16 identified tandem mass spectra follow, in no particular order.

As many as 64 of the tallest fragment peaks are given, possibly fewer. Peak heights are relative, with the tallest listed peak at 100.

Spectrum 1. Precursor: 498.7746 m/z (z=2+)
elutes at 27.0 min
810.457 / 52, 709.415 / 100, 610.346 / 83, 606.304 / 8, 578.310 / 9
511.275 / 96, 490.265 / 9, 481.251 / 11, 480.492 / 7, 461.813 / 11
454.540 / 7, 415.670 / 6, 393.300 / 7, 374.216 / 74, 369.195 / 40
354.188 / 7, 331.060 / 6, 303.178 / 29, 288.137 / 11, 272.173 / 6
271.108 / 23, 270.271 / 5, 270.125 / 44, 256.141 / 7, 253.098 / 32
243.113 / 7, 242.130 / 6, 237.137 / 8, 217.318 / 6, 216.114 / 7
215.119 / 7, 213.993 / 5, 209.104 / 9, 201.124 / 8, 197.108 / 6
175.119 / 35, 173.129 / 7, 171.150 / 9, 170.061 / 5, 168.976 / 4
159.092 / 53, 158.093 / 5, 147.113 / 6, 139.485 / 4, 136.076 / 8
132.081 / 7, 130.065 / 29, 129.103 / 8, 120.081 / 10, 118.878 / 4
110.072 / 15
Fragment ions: 175.119 is y(1); 303.178 is y(3); 374.216 is y(4); 511.275 is y(5); 256.141 is y(5)(2+); 610.346 is y(6); 709.415 is y(7); 810.457 is y(8); 288.137 is b(2); 158.093 is y(1)-17; 270.125 is b(2)-18; 369.195 is b(3)-18; 490.265 is p-17(2+); 173.129 is int. TV-28; 201.124 is int. TV; 209.104 is int. HA; 237.137 is int. VH; 110.072 is immonium H; 159.092 is immonium W
Peptide: WTVVHAGAR [very strong]

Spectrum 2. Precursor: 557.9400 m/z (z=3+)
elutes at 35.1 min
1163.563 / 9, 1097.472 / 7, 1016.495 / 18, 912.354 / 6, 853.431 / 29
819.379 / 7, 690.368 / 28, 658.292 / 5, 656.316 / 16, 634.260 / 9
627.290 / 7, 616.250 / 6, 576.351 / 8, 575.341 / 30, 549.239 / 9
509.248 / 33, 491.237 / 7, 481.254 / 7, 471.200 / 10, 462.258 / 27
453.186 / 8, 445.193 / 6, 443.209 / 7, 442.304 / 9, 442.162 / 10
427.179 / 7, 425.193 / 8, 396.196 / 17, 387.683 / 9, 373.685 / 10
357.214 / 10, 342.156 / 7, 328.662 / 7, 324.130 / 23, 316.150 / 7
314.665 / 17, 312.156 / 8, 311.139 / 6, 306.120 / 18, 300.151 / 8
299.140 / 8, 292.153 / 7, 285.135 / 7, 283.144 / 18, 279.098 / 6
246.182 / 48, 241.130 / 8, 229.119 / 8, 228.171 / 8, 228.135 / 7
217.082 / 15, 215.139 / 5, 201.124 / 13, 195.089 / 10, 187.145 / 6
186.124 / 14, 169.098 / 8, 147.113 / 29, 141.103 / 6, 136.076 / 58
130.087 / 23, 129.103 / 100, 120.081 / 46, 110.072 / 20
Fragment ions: 147.113 is y(1); 246.182 is y(2); 462.258 is y(4); 575.341 is y(5); 690.368 is y(6); 853.431 is y(7); 1016.495 is y(8); 1163.563 is y(9); 186.124 is b(2); 509.248 is b(5); 656.316 is b(6); 328.662 is b(6)(2+); 819.379 is b(7); 1097.472 is b(9); 549.239 is b(9)(2+); 129.103 is y(1)-18; 130.087 is y(1)-17; 228.171 is y(2)-18; 357.214 is y(3)-18; 169.098 is b(2)-17; 491.237 is b(5)-18; 481.254 is a(5); 195.089 is int. GH; 201.124 is int. IS; 217.082 is int. SE; 229.119 is int. N[Deamidated]I; 279.098 is int. YN[Deamidated]; 283.144 is int. FY-28; 285.135 is int. HF; 306.120 is int. EGH-18; 311.139 is int. FY; 316.150 is int. N[Deamidated]IS; 324.130 is int. EGH; 342.156 is int. GHF; 442.162 is int. YYN[Deamidated]; 445.193 is int. N[Deamidated]ISE; 471.200 is int. EGHF; 110.072 is immonium H; 120.081 is immonium F; 136.076 is immonium Y
Peptide: GKEGHFYYN[Deamidated]ISEVK [very strong]

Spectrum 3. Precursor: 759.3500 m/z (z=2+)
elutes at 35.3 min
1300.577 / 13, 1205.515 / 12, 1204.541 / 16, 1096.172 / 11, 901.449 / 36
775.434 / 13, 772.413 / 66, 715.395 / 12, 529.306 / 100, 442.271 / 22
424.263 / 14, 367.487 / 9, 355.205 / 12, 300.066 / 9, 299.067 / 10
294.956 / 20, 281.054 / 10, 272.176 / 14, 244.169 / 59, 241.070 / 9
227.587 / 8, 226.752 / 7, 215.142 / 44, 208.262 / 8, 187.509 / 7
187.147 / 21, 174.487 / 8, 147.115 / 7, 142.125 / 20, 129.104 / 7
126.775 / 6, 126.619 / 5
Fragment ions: 147.115 is y(1); 244.169 is y(2); 442.271 is y(4); 529.306 is y(5); 772.413 is y(7); 901.449 is y(8); 129.104 is y(1)-18; 424.263 is y(4)-18
Peptide: [Acetyl]-ITC[Carbamidomethyl]AEEGWSPTPK [very strong]

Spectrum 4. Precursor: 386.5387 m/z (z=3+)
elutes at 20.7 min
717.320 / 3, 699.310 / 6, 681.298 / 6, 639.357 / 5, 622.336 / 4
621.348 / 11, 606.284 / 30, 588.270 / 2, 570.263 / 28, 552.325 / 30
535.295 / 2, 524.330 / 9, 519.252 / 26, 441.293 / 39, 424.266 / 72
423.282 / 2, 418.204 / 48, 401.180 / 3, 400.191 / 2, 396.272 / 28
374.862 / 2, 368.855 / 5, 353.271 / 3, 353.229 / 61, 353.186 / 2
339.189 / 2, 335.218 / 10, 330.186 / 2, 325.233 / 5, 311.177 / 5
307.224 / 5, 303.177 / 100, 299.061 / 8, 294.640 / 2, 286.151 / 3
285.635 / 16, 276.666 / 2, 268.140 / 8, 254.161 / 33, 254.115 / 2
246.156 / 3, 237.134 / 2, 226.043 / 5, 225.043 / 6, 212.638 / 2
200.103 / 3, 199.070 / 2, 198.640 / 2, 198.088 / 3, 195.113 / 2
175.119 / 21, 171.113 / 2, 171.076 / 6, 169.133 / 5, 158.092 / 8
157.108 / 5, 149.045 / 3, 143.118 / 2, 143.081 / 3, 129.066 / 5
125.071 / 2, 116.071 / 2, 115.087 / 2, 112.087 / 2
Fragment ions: 175.119 is y(1); 246.156 is y(2); 303.177 is y(3); 418.204 is y(4); 519.252 is y(5); 606.284 is y(6); 254.161 is b(2); 353.229 is b(3); 424.266 is b(4); 212.638 is b(4)(2+); 552.325 is b(5); 276.666 is b(5)(2+); 639.357 is b(6); 157.108 is y(1)-18; 158.092 is y(1)-17; 286.151 is y(3)-17; 400.191 is y(4)-18; 401.180 is y(4)-17; 588.270 is y(6)-18; 294.640 is y(6)-18(2+); 717.320 is y(7)-17; 237.134 is b(2)-17; 335.218 is b(3)-18; 535.295 is b(5)-17; 621.348 is b(6)-18; 622.336 is b(6)-17; 311.177 is b(6)-18(2+); 325.233 is a(3); 396.272 is a(4); 524.330 is a(5); 129.066 is int. GA; 143.118 is int. VA-28; 171.113 is int. VA; 200.103 is int. AQ; 112.087 is immonium R-17
Peptide: RPVAQSTDGAR [very strong]

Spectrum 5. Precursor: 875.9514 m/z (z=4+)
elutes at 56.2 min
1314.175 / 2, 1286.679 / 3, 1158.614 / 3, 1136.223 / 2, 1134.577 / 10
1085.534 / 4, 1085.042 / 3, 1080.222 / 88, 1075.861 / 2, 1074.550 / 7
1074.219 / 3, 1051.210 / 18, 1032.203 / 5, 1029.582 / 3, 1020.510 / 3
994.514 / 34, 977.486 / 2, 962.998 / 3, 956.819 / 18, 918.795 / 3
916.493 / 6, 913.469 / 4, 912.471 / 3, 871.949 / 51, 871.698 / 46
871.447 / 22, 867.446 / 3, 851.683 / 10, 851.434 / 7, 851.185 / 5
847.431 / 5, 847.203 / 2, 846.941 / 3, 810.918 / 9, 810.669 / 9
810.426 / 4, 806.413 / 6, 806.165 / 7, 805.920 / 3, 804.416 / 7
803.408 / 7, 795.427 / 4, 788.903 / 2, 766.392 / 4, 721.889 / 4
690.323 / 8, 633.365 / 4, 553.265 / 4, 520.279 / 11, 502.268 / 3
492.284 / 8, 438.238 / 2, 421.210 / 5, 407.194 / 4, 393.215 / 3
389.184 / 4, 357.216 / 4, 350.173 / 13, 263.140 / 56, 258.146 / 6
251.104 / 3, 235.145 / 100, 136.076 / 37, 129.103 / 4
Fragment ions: 438.238 is y(3); 553.265 is y(4); 690.323 is y(5); 803.408 is y(6); 916.493 is y(7); 1029.582 is y(8); 1158.614 is y(9); 1286.679 is y(10); 721.889 is y(12)(2+); 795.427 is y(13)(2+); 912.471 is y(15)(2+); 962.998 is y(16)(2+); 1020.510 is y(17)(2+); 1085.042 is y(18)(2+); 766.392 is y(19)(3+); 918.795 is y(23)(3+); 956.819 is y(24)(3+); 994.514 is y(25)(3+); 1032.203 is y(26)(3+); 1051.210 is y(27)(3+); 1080.222 is y(28)(3+); 1134.577 is y(29)(3+); 851.185 is y(29)(4+); 263.140 is b(2); 350.173 is b(3); 407.194 is b(4); 520.279 is b(5); 633.365 is b(6); 788.903 is b(14)(2+); 129.103 is y(1)-18; 421.210 is y(3)-17; 389.184 is b(4)-18; 502.268 is b(5)-18; 235.145 is a(2); 492.284 is a(5); 871.447 is p-18(4+); 871.698 is p-17(4+); 251.104 is int. YS; 258.146 is int. KE; 136.076 is immonium Y; 804.416 is y(6) 13C; 851.434 is y(29)(4+) 13C; 851.683 is y(29)(4+) 13C2; 871.949 is p-17(4+) 13C
Peptide: VYSGILNQSEIKEDTSFFGVQEIIIHDQYK [very strong]

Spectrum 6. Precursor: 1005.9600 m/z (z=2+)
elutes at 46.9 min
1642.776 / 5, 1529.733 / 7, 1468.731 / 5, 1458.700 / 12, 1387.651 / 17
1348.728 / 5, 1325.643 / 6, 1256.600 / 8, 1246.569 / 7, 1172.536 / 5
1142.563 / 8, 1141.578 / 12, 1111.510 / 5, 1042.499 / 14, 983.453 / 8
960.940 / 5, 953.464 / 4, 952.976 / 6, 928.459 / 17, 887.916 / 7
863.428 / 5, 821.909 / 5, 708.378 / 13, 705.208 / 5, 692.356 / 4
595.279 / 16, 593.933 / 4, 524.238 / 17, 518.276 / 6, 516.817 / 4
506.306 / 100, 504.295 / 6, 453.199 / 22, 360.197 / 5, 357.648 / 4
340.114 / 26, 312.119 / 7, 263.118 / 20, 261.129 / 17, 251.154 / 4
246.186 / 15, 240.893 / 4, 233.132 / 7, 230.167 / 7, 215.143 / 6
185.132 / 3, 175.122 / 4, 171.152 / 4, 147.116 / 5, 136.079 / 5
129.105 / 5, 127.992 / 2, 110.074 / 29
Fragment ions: 147.116 is y(1); 246.186 is y(2); 506.306 is y(4); 928.459 is y(8); 1042.499 is y(9); 1141.578 is y(10); 1256.600 is y(11); 1387.651 is y(12); 1529.733 is y(14); 821.909 is y(15)(2+); 129.105 is y(1)-18; 360.197 is int. PYV; 110.074 is immonium H; 136.079 is immonium Y
Peptide: C[Carbamidomethyl]AHLAAMDVNGYSDPYVK [strong]

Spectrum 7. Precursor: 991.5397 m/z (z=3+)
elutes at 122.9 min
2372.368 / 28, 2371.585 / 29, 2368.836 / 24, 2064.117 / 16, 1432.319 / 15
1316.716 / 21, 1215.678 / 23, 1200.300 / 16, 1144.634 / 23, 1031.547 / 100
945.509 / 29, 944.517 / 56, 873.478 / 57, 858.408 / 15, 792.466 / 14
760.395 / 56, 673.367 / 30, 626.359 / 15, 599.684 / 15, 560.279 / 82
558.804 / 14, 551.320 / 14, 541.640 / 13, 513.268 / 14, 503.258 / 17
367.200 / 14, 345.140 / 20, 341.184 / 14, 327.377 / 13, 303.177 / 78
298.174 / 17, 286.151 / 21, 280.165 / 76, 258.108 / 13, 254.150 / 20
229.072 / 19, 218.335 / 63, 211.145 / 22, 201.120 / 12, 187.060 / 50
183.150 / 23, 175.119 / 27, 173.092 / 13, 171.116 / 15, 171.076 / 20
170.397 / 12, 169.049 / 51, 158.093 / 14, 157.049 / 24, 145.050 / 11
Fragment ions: 175.119 is y(1); 303.177 is y(2); 503.258 is y(4); 560.279 is y(5); 673.367 is y(6); 760.395 is y(7); 873.478 is y(8); 944.517 is y(9); 1031.547 is y(10); 1144.634 is y(11); 1215.678 is y(12); 1316.716 is y(13); 158.093 is y(1)-17; 286.151 is y(2)-17; 258.108 is b(3)-18; 345.140 is b(4)-18; 173.092 is int. AT; 183.150 is int. PL-28; 211.145 is int. PL; 280.165 is int. LSP-18; 298.174 is int. LSP; 513.268 is int. PTTNV
Peptide: SSTSPTTNVLLSPLSVATALSALSLGAEQR selected as M+1 [strong]

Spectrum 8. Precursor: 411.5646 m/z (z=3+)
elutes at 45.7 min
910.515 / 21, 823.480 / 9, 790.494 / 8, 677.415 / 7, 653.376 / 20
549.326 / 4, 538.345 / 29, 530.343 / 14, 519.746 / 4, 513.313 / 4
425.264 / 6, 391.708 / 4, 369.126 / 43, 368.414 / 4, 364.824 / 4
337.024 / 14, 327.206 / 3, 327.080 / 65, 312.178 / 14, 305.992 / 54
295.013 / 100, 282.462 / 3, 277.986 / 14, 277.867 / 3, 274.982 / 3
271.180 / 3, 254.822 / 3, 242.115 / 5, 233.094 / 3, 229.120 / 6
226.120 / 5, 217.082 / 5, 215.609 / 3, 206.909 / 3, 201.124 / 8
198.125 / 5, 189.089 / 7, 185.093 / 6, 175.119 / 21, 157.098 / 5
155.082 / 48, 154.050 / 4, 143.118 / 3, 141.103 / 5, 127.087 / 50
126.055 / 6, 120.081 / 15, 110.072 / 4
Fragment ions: 175.119 is y(1); 312.178 is y(2); 425.264 is y(3); 538.345 is y(4); 653.376 is y(5); 823.480 is y(7); 910.515 is y(8); 155.082 is b(2); 226.120 is b(3); 127.087 is a(2); 198.125 is a(3); 242.115 is int. PSG; 110.072 is immonium H
Peptide: GPAPSGLDLLHR [very strong]

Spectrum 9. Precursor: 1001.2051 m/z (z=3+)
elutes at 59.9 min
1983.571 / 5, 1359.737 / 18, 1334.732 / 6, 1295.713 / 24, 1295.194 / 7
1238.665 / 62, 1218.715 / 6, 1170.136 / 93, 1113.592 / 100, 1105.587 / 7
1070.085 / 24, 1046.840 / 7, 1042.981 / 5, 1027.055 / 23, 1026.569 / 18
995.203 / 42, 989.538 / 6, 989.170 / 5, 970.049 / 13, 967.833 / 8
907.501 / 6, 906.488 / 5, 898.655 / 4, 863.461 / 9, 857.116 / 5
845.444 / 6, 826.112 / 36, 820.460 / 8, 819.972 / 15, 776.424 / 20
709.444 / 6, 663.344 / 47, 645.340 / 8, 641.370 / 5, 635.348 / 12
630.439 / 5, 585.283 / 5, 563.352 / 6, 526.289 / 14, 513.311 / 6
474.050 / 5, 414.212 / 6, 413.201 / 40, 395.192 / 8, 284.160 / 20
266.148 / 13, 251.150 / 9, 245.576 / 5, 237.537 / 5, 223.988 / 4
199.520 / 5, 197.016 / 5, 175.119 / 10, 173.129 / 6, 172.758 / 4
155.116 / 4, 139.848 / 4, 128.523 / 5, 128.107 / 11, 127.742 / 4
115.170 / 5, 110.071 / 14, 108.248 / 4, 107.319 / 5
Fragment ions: 175.119 is y(1); 513.311 is y(4); 709.444 is y(6); 563.352 is y(9)(2+); 819.972 is y(14)(2+); 1026.569 is y(18)(2+); 1070.085 is y(19)(2+); 1113.592 is y(20)(2+); 1170.136 is y(21)(2+); 1238.665 is y(22)(2+); 1295.194 is y(23)(2+); 1359.737 is y(24)(2+); 284.160 is b(2); 413.201 is b(3); 526.289 is b(4); 663.344 is b(5); 776.424 is b(6); 863.461 is b(7); 1334.732 is y(11)-17; 266.148 is b(2)-18; 395.192 is b(3)-18; 645.340 is b(5)-18; 845.444 is b(7)-18; 128.107 is a(1); 635.348 is a(5); 995.203 is p-18(3+); 251.150 is int. LH; 110.071 is immonium H
Peptide: [Acetyl]-LQELHLSSNGLESLSPEFLRPVPQLR [strong]

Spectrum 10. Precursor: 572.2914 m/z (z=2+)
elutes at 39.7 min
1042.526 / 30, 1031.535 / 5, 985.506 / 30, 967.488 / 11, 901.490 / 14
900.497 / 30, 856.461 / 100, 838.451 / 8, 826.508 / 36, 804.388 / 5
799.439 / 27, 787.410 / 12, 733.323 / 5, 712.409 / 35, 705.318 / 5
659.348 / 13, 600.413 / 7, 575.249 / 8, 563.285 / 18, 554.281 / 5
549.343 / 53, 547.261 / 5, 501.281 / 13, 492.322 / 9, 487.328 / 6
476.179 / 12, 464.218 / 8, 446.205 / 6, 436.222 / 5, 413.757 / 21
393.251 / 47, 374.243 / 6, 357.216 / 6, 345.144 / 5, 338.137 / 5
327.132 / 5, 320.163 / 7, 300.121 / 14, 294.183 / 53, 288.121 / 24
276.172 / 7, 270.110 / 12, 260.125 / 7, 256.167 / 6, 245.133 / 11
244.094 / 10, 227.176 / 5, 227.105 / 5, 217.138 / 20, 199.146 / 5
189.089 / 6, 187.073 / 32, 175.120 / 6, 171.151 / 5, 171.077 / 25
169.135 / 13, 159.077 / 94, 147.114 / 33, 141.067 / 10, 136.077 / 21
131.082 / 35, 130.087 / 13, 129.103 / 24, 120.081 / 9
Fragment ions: 147.114 is y(1); 294.183 is y(2); 393.251 is y(3); 492.322 is y(4); 549.343 is y(5); 712.409 is y(6); 799.439 is y(7); 856.461 is y(8); 985.506 is y(9); 1042.526 is y(10); 159.077 is b(2); 288.121 is b(3); 345.144 is b(4); 129.103 is y(1)-18; 130.087 is y(1)-17; 276.172 is y(2)-18; 838.451 is y(8)-18; 967.488 is y(9)-18; 141.067 is b(2)-18; 270.110 is b(3)-18; 327.132 is b(4)-18; 733.323 is b(8)-18; 131.082 is a(2); 260.125 is a(3); 563.285 is p-18(2+); 171.151 is int. VV-28; 187.073 is int. GE; 199.146 is int. VV; 244.094 is int. GEG; 256.167 is int. GVV; 320.163 is int. YGV; 120.081 is immonium F; 136.077 is immonium Y
Peptide: TGEGSYGVVFK [very strong]

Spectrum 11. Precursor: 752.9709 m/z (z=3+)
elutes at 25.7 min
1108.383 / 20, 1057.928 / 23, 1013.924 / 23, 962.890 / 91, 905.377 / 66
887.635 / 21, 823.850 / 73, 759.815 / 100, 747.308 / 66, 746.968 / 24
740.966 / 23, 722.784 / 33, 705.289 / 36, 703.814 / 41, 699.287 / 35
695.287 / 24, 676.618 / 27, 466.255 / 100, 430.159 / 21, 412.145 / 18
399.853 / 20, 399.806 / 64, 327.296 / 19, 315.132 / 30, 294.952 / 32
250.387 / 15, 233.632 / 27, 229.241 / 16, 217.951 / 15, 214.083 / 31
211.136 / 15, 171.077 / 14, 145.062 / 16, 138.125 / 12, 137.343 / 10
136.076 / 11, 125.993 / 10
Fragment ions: 466.255 is y(4); 233.632 is y(4)(2+); 695.287 is y(12)(2+); 759.815 is y(13)(2+); 823.850 is y(14)(2+); 905.377 is y(15)(2+); 962.890 is y(16)(2+); 145.062 is b(2); 214.083 is b(3)-18; 315.132 is b(4)-18; 430.159 is b(5)-18; 746.968 is p-18(3+); 136.076 is immonium Y
Peptide: GSSTDYQESM[Oxidation]DTDKDDPHGR [strong]

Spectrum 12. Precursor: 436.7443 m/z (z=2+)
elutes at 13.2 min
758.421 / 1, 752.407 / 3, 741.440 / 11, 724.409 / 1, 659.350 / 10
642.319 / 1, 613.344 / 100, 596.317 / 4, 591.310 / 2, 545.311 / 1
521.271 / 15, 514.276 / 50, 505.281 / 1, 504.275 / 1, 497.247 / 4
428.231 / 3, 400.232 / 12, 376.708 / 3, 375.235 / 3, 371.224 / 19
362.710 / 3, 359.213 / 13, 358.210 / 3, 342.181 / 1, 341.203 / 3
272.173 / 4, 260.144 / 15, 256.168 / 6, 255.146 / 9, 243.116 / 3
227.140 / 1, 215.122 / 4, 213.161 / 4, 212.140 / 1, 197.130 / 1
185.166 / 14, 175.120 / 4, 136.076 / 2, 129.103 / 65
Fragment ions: 175.120 is y(1); 272.173 is y(2); 400.232 is y(4); 514.276 is y(5); 613.344 is y(6); 741.440 is y(7); 371.224 is y(7)(2+); 260.144 is b(2); 359.213 is b(3); 255.146 is y(2)-17; 497.247 is y(5)-17; 596.317 is y(6)-17; 724.409 is y(7)-17; 362.710 is y(7)-17(2+); 243.116 is b(2)-17; 341.203 is b(3)-18; 428.231 is p-17(2+); 342.181 is int. VNGA
Peptide: MKVNGAPR [very strong]

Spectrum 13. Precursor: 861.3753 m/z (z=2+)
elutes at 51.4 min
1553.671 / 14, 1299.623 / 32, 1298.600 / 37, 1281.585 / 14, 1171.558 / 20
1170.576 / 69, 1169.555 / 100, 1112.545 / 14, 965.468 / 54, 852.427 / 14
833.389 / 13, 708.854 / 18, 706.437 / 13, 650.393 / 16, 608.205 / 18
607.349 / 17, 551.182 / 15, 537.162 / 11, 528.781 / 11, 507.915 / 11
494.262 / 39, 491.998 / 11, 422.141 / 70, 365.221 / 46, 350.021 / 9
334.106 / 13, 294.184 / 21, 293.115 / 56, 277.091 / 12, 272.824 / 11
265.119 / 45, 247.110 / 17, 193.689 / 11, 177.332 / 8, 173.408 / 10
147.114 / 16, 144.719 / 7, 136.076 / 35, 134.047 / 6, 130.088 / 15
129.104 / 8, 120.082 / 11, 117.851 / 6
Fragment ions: 147.114 is y(1); 294.184 is y(2); 365.221 is y(3); 494.262 is y(4); 607.349 is y(5); 965.468 is y(8); 1169.555 is y(10); 1298.600 is y(11); 293.115 is b(2); 129.104 is y(1)-18; 130.088 is y(1)-17; 265.119 is a(2); 120.082 is immonium F; 136.076 is immonium Y
Peptide: Q[Deamidated]YMEGFNDELEAFK [very strong]

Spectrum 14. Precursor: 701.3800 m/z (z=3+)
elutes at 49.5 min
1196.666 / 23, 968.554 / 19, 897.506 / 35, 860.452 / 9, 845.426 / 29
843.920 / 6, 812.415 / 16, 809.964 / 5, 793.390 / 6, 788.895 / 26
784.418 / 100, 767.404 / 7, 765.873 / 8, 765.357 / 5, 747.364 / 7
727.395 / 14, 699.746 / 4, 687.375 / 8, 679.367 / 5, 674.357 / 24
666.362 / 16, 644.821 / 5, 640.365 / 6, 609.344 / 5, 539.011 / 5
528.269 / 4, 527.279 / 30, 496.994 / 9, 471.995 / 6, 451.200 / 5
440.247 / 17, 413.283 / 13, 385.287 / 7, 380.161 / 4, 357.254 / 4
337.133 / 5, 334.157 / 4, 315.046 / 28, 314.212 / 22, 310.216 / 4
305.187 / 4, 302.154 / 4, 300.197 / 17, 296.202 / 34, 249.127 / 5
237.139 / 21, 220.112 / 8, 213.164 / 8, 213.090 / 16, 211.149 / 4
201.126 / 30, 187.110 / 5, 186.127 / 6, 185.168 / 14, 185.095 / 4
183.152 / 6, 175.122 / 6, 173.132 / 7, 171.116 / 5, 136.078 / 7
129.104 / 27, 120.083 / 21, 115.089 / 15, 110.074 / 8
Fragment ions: 175.122 is y(1); 527.279 is y(5); 640.365 is y(6); 727.395 is y(7); 784.418 is y(8); 897.506 is y(9); 968.554 is y(10); 440.247 is y(9)-18(2+); 300.197 is int. SLV; 413.283 is int. SLVL; 110.074 is immonium H
Peptide: [Acetyl]-ISLVLGGDHSLAIGSISGHAR [strong]

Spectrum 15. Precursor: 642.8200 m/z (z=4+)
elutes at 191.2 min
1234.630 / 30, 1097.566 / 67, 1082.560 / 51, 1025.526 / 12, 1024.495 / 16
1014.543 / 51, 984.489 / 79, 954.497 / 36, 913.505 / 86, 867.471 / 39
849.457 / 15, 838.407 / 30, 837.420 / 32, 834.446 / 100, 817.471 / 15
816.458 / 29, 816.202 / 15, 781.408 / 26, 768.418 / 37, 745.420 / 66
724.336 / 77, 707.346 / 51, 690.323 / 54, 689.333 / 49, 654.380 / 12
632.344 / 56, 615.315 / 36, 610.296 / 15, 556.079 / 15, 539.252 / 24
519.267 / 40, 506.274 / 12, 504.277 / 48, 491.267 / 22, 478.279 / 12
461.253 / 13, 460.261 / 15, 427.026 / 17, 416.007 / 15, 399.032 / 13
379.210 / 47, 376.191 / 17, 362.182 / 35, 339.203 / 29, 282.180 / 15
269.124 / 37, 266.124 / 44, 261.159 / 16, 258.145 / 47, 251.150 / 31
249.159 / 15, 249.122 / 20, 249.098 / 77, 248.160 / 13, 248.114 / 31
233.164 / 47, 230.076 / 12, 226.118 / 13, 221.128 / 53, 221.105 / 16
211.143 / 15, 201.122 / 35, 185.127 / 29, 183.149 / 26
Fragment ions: 376.191 is y(3); 539.252 is y(4); 610.296 is y(5); 724.336 is y(6); 837.420 is y(7); 984.489 is y(8); 1097.566 is y(9); 1234.630 is y(10); 266.124 is b(2); 379.210 is b(3); 478.279 is b(4); 707.346 is b(6); 615.315 is b(16)(3+); 248.114 is b(2)-18; 249.098 is b(2)-17; 362.182 is b(3)-17; 460.261 is b(4)-18; 461.253 is b(4)-17; 689.333 is b(6)-18; 690.323 is b(6)-17; 269.124 is int. NPG; 519.267 is int. PGNLH
Peptide: QHIVNDMNPGNLHLFINAYNSR selected as M+1 [strong]

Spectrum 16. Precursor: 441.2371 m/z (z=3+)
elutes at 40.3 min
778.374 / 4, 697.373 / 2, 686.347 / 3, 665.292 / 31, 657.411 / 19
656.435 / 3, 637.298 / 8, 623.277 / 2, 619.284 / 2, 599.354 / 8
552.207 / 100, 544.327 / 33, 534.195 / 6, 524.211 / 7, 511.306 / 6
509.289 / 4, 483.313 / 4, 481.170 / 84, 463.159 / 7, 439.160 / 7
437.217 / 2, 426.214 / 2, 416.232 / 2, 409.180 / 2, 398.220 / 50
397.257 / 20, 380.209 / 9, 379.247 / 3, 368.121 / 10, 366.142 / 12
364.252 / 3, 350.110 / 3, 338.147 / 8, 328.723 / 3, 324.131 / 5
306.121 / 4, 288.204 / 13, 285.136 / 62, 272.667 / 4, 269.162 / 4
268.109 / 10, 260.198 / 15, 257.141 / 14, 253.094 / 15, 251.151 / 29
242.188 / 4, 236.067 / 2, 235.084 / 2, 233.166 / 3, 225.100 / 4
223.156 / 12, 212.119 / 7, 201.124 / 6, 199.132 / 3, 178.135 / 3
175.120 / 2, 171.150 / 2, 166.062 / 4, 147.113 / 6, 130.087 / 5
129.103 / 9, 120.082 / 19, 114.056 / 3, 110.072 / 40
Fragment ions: 147.113 is y(1); 260.198 is y(2); 397.257 is y(3); 199.132 is y(3)(2+); 544.327 is y(4); 272.667 is y(4)(2+); 657.411 is y(5); 114.056 is b(1); 366.142 is b(3); 481.170 is b(4); 552.207 is b(5); 665.292 is b(6); 778.374 is b(7); 129.103 is y(1)-18; 130.087 is y(1)-17; 242.188 is y(2)-18; 379.247 is y(3)-18; 463.159 is b(4)-18; 534.195 is b(5)-18; 338.147 is a(3); 524.211 is a(5); 637.298 is a(6); 223.156 is int. HL-28; 225.100 is int. DH-28; 251.151 is int. HL; 253.094 is int. DH; 257.141 is int. FH-28; 285.136 is int. FH; 324.131 is int. HDA; 368.121 is int. DHD; 398.220 is int. LFH; 437.217 is int. HDAL; 439.160 is int. DHDA; 511.306 is int. LLFH; 110.072 is immonium H; 120.082 is immonium F
Peptide: [Acetyl]-ADHDALLFHLK [very strong]

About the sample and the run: organism=Homo sapiens. Digestion: trypsin. Fragmentation | HCD.